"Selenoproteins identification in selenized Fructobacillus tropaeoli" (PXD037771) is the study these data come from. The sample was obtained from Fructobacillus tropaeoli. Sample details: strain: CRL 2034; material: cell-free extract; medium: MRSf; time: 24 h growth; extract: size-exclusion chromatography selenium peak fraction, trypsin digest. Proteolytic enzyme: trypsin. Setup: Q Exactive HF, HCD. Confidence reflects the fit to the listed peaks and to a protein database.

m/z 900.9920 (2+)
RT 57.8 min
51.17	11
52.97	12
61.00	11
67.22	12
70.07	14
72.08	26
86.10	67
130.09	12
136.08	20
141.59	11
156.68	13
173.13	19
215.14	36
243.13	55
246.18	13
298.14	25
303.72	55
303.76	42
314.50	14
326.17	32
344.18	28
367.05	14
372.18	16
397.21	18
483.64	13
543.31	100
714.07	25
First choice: IETVGTYNPIAVPAEVK (0.70)
Measured neutral mass: 1799.969 Da
Assigned peaks: 246.18 (y2), 543.31 (y5), 243.13 (b2), 344.18 (b3), 130.09 (y1-NH3), 326.17 (b3-H2O), 215.14 (a2), 298.14 (int PAE), 397.21 (int VPAE), 70.07 (immonium P), 72.08 (immonium V), 86.10 (immonium L/I), 136.08 (immonium Y)